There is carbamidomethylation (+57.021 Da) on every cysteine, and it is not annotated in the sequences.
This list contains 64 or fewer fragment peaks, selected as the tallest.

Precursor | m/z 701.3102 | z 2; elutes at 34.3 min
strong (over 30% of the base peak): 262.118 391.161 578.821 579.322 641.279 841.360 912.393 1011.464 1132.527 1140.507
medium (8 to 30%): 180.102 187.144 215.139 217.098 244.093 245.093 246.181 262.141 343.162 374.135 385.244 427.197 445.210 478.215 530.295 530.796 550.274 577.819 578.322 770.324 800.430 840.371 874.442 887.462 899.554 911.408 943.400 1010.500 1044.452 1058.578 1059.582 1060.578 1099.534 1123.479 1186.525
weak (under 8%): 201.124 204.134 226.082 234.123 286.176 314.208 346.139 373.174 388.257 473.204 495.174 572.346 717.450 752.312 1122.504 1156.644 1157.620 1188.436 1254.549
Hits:
1) FNEVAAQ[Deamidated]YSEDK (confidence 0.99)
Chemical formula: C61H88N14O24
Precursor error: -2.7 ppm
Intensity explained: 47%
Bond coverage: 9 of 11
From protein: Peptidyl-prolyl cis-trans isomerase NIMA-interacting 4 (PIN4, Q9Y237)
Location: 64-75
Organism: Homo sapiens
Precursor neutral mass: 1400.606 Da
Stretches of unproven order: S9-E10, D11-K12
Peak labels: y2+ at 262.141, y4+ at 478.215, y5+ at 641.279, y6+ at 770.324, y7+ at 841.360, y8+ at 912.393, y9+ at 1011.464, y10+ at 1140.507, y11+ at 1254.549, b2+ at 262.118, b3+ at 391.161, y3-H2O+ at 373.174, y6-H2O+ at 752.312, y10-H2O+ at 1122.504, b2-NH3+ at 245.093, b3-NH3+ at 374.135, b4-NH3+ at 473.204, a2+ at 234.123, internal NE-H2O at 226.082, internal NE at 244.093, internal NEV at 343.162, internal YSED at 495.174

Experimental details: The sample derives from Homo sapiens. Recorded for this sample: run type: fraction series; material: cell lysate tryptic digest; method: 2D SCX-RP UHPLC-MS/MS, short gradients; fraction: SCX 10 mM salt step. Proteins were subjected to digestion with trypsin. Fragmentation = HCD.